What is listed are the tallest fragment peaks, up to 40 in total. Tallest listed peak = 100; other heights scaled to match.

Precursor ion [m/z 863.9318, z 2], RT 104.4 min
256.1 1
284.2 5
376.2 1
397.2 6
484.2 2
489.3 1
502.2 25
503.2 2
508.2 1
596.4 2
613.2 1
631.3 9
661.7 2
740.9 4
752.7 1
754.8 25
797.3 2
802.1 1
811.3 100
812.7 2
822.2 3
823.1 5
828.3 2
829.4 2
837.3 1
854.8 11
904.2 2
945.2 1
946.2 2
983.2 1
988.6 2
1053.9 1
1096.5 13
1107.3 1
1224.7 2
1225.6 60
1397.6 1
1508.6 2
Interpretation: (+229.16)-TLYDTC(+57.02)IEPWLS (probable, 90%)
Precursor error: +0.2 ppm; Intensity explained: 41%; Bonds covered: 3 of 11; Protein: Lysosomal thioesterase PPT2 (Ppt2, O35448); Order taken from the database: T1-T5, C6-I7, P9-S12
Fragment annotation: 502.2 [y4], 503.2 [y4 iso1], 631.3 [y5], 823.1 [b5], 854.8 [precursor-18(2+)], 1096.5 [b7], 1225.6 [b8]

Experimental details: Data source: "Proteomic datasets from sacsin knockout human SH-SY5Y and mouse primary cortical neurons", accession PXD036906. Sample origin: Mus musculus. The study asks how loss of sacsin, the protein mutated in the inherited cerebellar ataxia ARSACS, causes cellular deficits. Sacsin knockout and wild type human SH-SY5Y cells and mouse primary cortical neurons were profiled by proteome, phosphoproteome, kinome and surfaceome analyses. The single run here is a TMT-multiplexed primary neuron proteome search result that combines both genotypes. The proteins underwent trypsin digestion. Precursor fragmentation: CID. Fragment masses are of low resolution, good to about 0.5 m/z.